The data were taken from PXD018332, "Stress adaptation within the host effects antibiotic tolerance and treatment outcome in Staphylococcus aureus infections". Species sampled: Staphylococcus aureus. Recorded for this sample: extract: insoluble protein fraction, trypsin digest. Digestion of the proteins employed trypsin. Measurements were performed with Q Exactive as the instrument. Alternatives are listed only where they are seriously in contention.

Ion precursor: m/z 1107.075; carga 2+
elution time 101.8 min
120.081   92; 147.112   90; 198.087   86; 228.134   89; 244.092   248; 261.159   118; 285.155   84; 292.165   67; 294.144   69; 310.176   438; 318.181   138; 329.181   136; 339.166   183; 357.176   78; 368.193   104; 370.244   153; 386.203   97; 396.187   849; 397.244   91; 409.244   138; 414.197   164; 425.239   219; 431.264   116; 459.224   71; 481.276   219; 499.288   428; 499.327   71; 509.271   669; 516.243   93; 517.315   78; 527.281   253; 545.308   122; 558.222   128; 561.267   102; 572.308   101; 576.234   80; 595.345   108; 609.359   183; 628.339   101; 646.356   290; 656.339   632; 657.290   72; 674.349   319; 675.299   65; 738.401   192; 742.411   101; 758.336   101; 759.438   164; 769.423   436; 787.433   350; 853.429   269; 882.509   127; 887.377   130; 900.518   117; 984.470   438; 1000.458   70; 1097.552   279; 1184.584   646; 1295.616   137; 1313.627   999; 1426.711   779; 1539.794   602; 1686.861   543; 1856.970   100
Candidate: EGGLGLFLIESLMDEVTVYK
Match confidence: 99%
Other contenders: none found
Elemental formula: C101H161N21O32S | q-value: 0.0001 | Observed mass: 2212.135 Da | Residues the ladder does not order: E1-G3, V16-T17
Ions assigned: 1313.627 -> y11; 396.187 -> b5-H2O; 1426.711 -> y12; 509.271 -> b6-H2O; 1184.584 -> y10; 656.339 -> b7-H2O; 1539.794 -> y13; 1686.861 -> y14; 310.176 -> y2; 984.470 -> y8; 769.423 -> b8-H2O; 499.288 -> a6; 787.433 -> b8; 674.349 -> b7; 646.356 -> a7; 1097.552 -> y9; 853.429 -> y7; 527.281 -> b6; 244.092 -> b3; 738.401 -> y6; 609.359 -> y5; 339.166 -> b4-H2O; 759.438 -> a8; 414.197 -> b5; 318.181 -> internal-GLF; 409.244 -> y3; 1295.616 -> y11-H2O; 329.181 -> a4; 882.509 -> b9-H2O; 261.159 -> internal-LF; 900.518 -> b9; 431.264 -> internal-LGLF; 1856.970 -> y16; 386.203 -> a5; 120.081 -> F immonium; 147.112 -> y1; 228.134 -> internal-GGL; 285.155 -> internal-GGLG; 357.176 -> b4; 292.165 -> y2-H2O